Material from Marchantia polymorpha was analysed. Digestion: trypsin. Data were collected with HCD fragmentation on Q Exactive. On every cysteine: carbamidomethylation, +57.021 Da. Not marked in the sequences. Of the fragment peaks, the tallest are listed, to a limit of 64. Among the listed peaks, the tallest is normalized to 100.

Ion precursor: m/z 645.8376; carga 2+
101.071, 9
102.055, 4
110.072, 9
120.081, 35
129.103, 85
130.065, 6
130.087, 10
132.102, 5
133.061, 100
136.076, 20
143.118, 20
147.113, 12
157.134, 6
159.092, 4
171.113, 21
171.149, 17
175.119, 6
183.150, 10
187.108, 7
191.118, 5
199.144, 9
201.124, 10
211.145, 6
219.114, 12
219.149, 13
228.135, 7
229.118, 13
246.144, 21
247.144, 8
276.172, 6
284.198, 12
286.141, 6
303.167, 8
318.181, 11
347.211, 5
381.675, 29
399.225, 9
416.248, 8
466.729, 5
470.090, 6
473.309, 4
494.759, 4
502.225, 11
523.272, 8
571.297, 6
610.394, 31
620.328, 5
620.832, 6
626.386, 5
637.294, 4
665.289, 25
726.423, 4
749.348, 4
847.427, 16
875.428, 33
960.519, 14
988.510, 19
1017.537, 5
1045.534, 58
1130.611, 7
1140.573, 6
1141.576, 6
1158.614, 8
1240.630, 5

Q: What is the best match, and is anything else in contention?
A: {"SREEYPILGLN": 0.99}

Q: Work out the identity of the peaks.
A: immonium E at 102.06, y1 at 133.06, immonium Y at 136.08, int. LG-CO at 143.12, int. LG at 171.11, int. PI-CO at 183.15, int. PI at 211.15, y2-H2O at 228.14, y2-NH3 at 229.12, y2 at 246.14, int. ILG at 284.20, y3-NH3 at 286.14, y3 at 303.17, b6++ at 381.68, y4-NH3 at 399.23, y4 at 416.25, b8++ at 494.76, b4 at 502.23, b9++ at 523.27, b10-NH3++ at 571.30, y6 at 626.39, a5 at 637.29, b5 at 665.29, a7 at 847.43, b7 at 875.43, a8 at 960.52, b8 at 988.51, a9 at 1017.54, b9 at 1045.53, b10 at 1158.61

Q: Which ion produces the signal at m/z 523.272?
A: The ion b9++ accounts for m/z 523.272: the first 9 residues (SREEYPILG), charge 2+.

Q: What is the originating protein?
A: PCI domain-containing protein (AXG93_1217s1130, A0A176VU50), residues 102 to 112.

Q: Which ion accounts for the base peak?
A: At m/z 133.061: y1, corresponding to the last residue (N), charge 1+.